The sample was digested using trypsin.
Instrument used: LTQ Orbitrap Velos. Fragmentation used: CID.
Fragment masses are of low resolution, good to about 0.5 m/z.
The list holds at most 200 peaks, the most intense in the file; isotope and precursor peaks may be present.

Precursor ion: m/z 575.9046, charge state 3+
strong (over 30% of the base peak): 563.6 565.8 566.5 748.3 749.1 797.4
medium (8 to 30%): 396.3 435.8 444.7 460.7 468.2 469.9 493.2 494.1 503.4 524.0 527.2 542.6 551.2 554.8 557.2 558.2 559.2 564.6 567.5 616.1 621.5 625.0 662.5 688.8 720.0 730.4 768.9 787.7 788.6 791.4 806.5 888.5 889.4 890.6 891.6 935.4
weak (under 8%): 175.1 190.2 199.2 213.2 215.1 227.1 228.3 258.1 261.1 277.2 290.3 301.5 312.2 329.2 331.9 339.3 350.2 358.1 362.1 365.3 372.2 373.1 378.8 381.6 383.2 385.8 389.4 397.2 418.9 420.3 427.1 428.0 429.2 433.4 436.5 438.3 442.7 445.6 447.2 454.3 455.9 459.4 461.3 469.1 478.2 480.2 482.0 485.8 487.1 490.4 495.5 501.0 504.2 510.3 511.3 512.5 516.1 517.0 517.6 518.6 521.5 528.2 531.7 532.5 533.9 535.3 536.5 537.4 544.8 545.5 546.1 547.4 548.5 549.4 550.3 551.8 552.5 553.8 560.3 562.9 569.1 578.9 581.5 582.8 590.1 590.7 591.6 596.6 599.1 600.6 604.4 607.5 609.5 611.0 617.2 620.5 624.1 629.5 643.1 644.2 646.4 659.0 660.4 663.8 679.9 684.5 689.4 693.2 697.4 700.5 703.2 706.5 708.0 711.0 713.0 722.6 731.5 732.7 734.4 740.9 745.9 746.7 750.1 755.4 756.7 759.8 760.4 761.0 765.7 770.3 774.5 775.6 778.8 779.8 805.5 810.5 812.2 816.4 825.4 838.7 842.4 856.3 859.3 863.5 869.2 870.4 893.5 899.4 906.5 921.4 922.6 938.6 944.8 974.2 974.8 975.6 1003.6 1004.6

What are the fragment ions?
478.2 y_4, 935.4 y_7 +FYM[Oxidation], 662.5 b_6, 791.4 b_7 +E, 396.3 b_7 2+, 469.9 b_8 2+ +F, 551.2 b_9 2+ +Y, 688.8 b_11 2+ +M[Oxidation]Q, 768.9 b_12 2+ +C[Carbamidomethyl], 797.4 b_13 2+ +G, 460.7 b_8-H2O 2+, 625.0 b_10 2+ or y_5

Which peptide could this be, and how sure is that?
AHLNEPEFYM[Oxidation]QC[Carbamidomethyl]GN, 0.99

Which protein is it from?
lytic cellulose monooxygenase (C4-dehydrogenating) (BN1708_000864, A0A0G4M8S3), residues 189 to 202 (other genes whose proteins hold it: 4).

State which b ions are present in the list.
b6, b7, b8, b9, b11, b12 and b13.

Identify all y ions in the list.
y4 and y7.

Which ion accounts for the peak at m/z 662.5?
The signal at m/z 662.5 is annotated b_6: the first 6 residues (AHLNEP), charge 1+.